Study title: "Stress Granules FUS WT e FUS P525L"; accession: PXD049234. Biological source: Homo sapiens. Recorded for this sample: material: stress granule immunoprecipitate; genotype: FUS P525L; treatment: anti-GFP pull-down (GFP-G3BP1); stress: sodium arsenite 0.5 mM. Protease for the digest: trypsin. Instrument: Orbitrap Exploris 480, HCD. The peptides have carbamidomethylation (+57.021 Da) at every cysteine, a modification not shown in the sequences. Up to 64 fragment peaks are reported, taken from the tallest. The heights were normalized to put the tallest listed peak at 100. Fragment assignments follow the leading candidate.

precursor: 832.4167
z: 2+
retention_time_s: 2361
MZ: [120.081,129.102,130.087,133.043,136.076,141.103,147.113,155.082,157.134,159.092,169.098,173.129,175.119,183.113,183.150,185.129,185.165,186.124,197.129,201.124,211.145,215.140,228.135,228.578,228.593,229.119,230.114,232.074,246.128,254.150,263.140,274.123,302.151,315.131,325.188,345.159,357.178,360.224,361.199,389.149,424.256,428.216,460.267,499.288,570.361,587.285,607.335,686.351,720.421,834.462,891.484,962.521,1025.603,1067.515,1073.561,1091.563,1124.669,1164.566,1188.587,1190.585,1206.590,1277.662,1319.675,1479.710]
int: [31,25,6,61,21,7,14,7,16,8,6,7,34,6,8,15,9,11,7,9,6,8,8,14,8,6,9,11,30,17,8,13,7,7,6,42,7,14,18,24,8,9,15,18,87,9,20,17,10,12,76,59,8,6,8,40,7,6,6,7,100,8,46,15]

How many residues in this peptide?
Peptide length = 14 residues.

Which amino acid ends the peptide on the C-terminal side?
R = arginine.

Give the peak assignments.
175.119 -> y1 +R, 361.199 -> y2 +W, 460.267 -> y3 +V, 607.335 -> y4 +F, 720.421 -> y5 +L, 834.462 -> y6 +N, 891.484 -> y7 +G, 962.521 -> y8 +A, 1091.563 -> y9 +E, 1206.590 -> y10 +D, 1319.675 -> y11 +L, 1479.710 -> y12 +C, 185.129 -> b2 +LA, 345.159 -> b3 +C, 1073.561 -> y9-H2O, 1188.587 -> y10-H2O, 157.134 -> a2, 201.124 -> internal LD-CO, 228.135 -> internal NL, 229.119 -> internal LD, 232.074 -> internal AC, 246.128 -> internal CL-CO, 274.123 -> internal CL, 389.149 -> internal CLD, 120.081 -> F immonium, 133.043 -> C(cam) immonium, 159.092 -> W immonium

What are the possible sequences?
1. LACLDEAGNLFVWR: 99%

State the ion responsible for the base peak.
You are looking at y10 at m/z 1206.590, which corresponds to the last 10 residues (DEAGNLFVWR), charge 1+.

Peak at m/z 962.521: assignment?
At m/z 962.521 the ion is y8, which denotes the last 8 residues (AGNLFVWR), charge 1+.